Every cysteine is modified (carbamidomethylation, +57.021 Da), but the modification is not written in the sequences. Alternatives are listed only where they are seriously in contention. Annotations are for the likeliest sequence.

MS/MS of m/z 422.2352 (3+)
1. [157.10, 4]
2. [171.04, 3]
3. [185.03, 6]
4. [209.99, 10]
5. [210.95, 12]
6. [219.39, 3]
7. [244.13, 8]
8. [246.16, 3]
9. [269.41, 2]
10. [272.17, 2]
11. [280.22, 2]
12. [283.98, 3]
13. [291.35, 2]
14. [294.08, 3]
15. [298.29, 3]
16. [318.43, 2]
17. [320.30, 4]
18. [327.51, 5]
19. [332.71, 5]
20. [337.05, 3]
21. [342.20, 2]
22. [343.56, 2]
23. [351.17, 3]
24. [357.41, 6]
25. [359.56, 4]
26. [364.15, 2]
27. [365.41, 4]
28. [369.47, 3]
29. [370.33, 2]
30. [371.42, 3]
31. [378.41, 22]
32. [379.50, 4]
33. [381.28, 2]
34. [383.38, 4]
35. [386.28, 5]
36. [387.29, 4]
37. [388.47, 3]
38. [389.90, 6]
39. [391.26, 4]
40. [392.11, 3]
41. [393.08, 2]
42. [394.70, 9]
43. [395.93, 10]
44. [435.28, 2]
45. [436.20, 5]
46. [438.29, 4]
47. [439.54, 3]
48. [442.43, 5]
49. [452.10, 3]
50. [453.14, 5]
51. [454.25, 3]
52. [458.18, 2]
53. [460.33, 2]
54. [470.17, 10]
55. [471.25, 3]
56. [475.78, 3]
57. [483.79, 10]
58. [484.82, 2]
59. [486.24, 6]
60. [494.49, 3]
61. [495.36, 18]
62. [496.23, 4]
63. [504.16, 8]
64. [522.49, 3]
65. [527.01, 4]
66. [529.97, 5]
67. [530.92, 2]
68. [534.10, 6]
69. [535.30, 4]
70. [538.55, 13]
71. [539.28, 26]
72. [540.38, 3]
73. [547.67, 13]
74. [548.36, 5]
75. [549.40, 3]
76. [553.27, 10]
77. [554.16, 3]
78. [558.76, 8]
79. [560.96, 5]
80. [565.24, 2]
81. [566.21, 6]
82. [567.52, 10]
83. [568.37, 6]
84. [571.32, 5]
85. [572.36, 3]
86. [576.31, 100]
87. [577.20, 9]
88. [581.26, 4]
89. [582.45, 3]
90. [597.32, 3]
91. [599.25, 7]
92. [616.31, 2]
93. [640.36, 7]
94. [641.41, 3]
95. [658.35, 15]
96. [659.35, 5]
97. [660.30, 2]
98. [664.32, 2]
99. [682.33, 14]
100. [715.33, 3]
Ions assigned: 171.04 b(2), 438.29 y(3), 470.17 b(5), 471.25 b(5) M+1, 483.79 y(8)^2, 547.67 y(9)^2, 553.27 y(4), 554.16 y(4) M+1, 576.31 y(10)^2, 682.33 y(5)
Plausible peptides:
1. LGQNGIEDFK(+8)K(+8), 99%
Elemental formula: C43[13C]12H89N11[15N]4O18; Precursor error: +3.5 ppm; Explained intensity: 27%; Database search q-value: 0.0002

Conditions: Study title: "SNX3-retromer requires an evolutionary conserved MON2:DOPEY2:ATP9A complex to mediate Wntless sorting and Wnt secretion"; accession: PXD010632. Organism(s): Homo sapiens. Sample details: strain: RPE-1; material: cell lysate; extract: GFP nanotrap immunoprecipitation; silac channels: GFP (light), GFP-SNX3 (medium), GFP-SNX12 (heavy). Protein digestion was performed with trypsin. The measurements used LTQ Orbitrap Velos as the mass spectrometer and CID for fragmentation. The fragment scans are low resolution (about ±0.5 m/z).